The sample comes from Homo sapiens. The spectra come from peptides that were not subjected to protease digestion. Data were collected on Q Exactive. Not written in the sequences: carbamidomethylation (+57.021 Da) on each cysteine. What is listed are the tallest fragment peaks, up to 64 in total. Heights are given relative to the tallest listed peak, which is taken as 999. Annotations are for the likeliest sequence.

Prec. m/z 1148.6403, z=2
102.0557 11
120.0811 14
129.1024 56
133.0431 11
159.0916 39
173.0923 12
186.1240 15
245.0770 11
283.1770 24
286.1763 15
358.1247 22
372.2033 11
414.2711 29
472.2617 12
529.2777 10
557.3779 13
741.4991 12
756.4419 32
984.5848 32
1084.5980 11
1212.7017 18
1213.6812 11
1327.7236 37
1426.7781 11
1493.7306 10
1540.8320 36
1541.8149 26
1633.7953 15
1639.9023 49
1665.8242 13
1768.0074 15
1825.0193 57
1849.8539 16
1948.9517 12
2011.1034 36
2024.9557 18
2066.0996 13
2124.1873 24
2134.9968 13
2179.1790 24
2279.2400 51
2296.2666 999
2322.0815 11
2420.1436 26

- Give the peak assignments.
  y5 (557.3779); y7 +AL (741.4991); y10 +GGE (984.5848); y12 +EV (1212.7017); y13 +D (1327.7236); y15 +NV (1540.8320); y16 +V (1639.9023); y17 +K (1768.0074); y18 +G (1825.0193); y19 +W (2011.1034); y20 +L (2124.1873); b2 +TA (173.0923); b3 +L (286.1763); b5 +WG (529.2777); b7 +KV (756.4419); b20 (2066.0996); b21 +L (2179.1790); precursor (2296.2666); WGK internal (372.2033); imm. E (102.0557); imm. W (159.0916)

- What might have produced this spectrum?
  TALWGKVNVDEVGGEALGRLLV
Estimated confidence: high

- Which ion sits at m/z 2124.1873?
  Ion: y20. m/z: 2124.1873. Corresponds to the last 20 residues (LWGKVNVDEVGGEALGRLLV), charge 1+.

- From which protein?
  Hemoglobin subunit beta (HBB, P68871), residues 13 to 34.

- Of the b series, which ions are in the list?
  b2, b3, b5, b7, b20 and b21.

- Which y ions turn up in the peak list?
  y5, y7, y10, y12, y13, y15, y16, y17, y18, y19 and y20.